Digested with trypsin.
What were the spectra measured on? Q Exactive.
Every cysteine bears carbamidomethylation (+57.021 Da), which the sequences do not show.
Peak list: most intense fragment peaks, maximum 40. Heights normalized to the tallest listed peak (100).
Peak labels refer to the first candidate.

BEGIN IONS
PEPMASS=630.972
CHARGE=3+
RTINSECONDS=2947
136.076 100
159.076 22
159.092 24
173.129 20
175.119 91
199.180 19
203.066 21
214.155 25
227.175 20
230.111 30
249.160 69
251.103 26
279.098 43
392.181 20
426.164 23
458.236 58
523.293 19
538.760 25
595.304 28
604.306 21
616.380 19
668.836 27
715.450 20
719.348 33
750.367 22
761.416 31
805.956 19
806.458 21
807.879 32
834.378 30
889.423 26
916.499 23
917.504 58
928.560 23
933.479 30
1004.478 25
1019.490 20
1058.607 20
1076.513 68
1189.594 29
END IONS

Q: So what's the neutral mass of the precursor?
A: The expression (m/z − 1.00728) × 3 evaluates to 1889.894 Da.

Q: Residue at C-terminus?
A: Arginine [R].

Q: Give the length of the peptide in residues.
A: Residue count: 16.

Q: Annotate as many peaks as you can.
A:
m/z 136.076: imm Y
m/z 175.119: y1
m/z 249.160: a2
m/z 1076.513: y10
m/z 458.236: y4
m/z 279.098: int(YD)
m/z 719.348: y6
m/z 807.879: y14++
m/z 834.378: y7
m/z 1189.594: y11
m/z 595.304: y11++
m/z 668.836: y12++
m/z 251.103: int(YD-CO)
m/z 538.760: y10++
m/z 426.164: int(DYF)
m/z 750.367: y13++
m/z 392.181: b3
m/z 1019.490: y9

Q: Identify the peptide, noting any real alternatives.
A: IYDYFLGGKDNFPADR, 0.99

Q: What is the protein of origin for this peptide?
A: Methyltransferase (FRAAL1695, Q0RQ28), residues 38 to 53 (other genes whose proteins hold it: 1).

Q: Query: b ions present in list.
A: b3.

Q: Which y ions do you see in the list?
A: y1, y4, y6, y7, y9, y10, y11, y12, y13 and y14.